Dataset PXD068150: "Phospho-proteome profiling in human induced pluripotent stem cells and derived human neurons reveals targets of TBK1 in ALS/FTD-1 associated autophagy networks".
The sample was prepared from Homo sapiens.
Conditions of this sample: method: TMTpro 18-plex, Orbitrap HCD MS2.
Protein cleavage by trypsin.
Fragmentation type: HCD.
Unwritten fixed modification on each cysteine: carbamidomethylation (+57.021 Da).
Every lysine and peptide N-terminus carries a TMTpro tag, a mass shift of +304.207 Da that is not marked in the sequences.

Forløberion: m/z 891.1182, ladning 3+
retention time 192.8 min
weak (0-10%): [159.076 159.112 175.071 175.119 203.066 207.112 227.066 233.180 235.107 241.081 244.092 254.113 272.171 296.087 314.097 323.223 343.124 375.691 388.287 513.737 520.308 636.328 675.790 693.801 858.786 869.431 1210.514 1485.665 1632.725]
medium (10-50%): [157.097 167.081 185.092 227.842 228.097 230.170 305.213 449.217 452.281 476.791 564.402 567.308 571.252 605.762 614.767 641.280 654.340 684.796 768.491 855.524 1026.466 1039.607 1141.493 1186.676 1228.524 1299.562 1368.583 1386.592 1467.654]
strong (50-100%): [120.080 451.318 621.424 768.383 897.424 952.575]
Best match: FDSNEEDSASVFSPSFGLK - firm, 99%
Molecular formula: C107[13C]14H181N23[15N]4O40; Mass error: +0.7 ppm; Explained intensity: 80%; Cleavages seen: 18 of 18; Source protein: DNA topoisomerase 2-beta (TOP2B, Q02880); Position in protein: 1464-1482; Taxon: Homo sapiens; Precursor neutral mass: 2670.333 Da; Residues whose order the peaks leave open: none
Interpreted peaks: 120.080 is imm. F, 157.097 is internal SP-28, 159.076 is internal SA, 167.081 is internal SP-18, 175.071 is internal DS-28, 185.092 is internal SP, 203.066 is internal DS, 207.112 is internal FS-28, 235.107 is internal FS, 244.092 is internal NE, 305.213 is tag ion, 451.318 is y(1), 452.281 is b(1), 476.791 is y(6)(2+), 520.308 is y(7)(2+), 564.402 is y(2), 567.308 is b(2), 621.424 is y(3), 636.328 is b(3)-18, 654.340 is b(3), 768.383 is b(4), 768.491 is y(4), 855.524 is y(5), 869.431 is a(5), 897.424 is b(5), 952.575 is y(6), 1026.466 is b(6), 1039.607 is y(7), 1141.493 is b(7), 1186.676 is y(8), 1210.514 is b(8)-18, 1228.524 is b(8), 1299.562 is b(9), 1368.583 is b(10)-18, 1386.592 is b(10), 1467.654 is b(11)-18, 1485.665 is b(11), 1632.725 is b(12)